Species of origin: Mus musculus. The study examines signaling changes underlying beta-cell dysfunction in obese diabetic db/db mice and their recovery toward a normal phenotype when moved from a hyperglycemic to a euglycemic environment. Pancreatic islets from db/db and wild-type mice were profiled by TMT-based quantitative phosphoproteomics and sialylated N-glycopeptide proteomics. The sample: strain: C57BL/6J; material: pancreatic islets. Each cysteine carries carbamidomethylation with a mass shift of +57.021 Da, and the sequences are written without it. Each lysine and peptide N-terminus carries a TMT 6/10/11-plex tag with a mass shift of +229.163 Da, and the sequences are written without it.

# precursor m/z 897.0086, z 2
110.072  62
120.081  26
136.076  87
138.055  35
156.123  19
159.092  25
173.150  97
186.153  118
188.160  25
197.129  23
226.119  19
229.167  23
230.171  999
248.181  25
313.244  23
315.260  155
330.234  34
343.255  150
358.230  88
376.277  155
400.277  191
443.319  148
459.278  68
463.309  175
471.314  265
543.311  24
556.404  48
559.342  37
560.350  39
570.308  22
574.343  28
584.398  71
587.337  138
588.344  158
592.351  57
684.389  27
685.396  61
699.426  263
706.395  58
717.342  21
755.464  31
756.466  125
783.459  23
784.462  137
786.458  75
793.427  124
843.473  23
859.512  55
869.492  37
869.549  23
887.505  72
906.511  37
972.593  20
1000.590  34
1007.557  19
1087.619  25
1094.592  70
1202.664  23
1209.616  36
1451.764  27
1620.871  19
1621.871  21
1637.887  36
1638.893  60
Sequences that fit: {"LGAIN[Deamidated]STLSNESK": 0.99}
PTMs: deamidation on N5; Monoisotopic mass: 1791.9984 Da; Precursor error: +2.4 ppm; Explained intensity: 64%; Bond coverage: 12 of 12; Observed mass: 1792.003 Da; Order not shown by the fragments: none
Explained peaks: 376.277 y1 +K, 463.309 y2 +S, 592.351 y3 +E, 706.395 y4 +N, 793.427 y5 +S, 906.511 y6 +L, 1007.557 y7 +T, 1094.592 y8 +S, 1209.616 y9 +N[Deamidated], 343.255 b1 +L, 400.277 b2 +G, 471.314 b3 +A, 584.398 b4 +I, 699.426 b5 +N[Deamidated], 786.458 b6 +S, 887.505 b7 +T, 1000.590 b8 +L, 1087.619 b9 +S, 574.343 y3-H2O, 869.492 b7-H2O, 315.260 a1, 443.319 a3, 556.404 a4, 859.512 a7, 972.593 a8, 230.171 whole tag